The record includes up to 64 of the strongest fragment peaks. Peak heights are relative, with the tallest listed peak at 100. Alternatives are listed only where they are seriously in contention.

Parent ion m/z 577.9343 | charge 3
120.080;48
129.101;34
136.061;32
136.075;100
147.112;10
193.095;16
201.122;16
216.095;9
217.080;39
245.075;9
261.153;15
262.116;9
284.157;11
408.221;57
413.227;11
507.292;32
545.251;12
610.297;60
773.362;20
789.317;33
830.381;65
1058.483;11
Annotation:
147.112,y1+ +K
261.153,y2+ +N
408.221,y3+ +F
507.292,y4+ +V
610.297,y5+ +C
773.362,y6+ +Y
830.381,y7+ +G
1058.483,y9+ +DL
217.080,b2+ +TD
545.251,b5+ +SQL
789.317,b7+ +ED
129.101,y1-H2O+
216.095,int(SQ)
245.075,int(ED)
262.116,int(FN)
120.080,imm(F)
136.075,imm(Y)
Call: TDSQLEDLGYCVFNK
Estimated confidence: confident, 99%
Also possible: n/a
Molecular formula: C75H114N18O27S | Calculated monoisotopic mass: 1730.7822 Da | Matched intensity: 87% | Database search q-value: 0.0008 | Observed mass: 1730.781 Da | Order not fixed by the main ion series: T1-D2, S3-L5

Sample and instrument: The study's record names Macaca mulatta and Rattus norvegicus. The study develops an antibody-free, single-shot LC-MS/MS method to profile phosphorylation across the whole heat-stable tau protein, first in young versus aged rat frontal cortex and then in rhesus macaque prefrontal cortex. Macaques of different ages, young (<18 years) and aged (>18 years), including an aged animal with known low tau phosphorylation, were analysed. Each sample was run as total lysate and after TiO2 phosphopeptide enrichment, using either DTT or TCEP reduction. The sample: material: dorsolateral prefrontal cortex; time: 7 years of age; age group: young; extract: heat-stable fraction, TiO2 phosphopeptide enrichment. Cleaved with trypsin. The instrument used was Q Exactive.